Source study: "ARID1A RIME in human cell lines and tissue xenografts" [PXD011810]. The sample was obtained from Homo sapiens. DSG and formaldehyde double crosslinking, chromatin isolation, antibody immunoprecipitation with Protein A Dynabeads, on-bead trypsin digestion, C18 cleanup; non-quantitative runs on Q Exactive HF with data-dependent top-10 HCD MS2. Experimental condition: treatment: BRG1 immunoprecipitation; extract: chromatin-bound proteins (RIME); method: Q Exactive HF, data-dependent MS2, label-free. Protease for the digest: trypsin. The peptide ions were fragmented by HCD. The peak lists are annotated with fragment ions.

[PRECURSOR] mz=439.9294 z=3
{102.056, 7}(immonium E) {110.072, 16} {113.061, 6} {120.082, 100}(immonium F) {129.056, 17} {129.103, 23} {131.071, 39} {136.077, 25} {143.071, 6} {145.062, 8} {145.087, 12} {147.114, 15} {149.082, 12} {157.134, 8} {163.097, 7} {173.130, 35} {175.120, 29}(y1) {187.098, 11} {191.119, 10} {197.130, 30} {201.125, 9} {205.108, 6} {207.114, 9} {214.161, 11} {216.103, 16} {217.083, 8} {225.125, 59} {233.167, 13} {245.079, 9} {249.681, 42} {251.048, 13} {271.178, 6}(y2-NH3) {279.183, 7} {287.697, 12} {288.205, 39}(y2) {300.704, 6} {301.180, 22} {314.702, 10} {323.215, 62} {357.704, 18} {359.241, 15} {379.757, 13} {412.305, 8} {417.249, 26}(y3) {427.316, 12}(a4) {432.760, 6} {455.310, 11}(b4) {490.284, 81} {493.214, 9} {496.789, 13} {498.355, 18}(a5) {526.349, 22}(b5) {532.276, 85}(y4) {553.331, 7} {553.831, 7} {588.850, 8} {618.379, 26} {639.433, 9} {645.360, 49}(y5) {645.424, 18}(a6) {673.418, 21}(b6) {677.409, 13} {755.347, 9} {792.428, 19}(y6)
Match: RKGLAFLDELR - confident
Mods: none | Mass error: +7.5 ppm | Share of listed intensity explained: 35% | Bonds covered: 7 of 10 | Residues the ladder does not order: R1-L4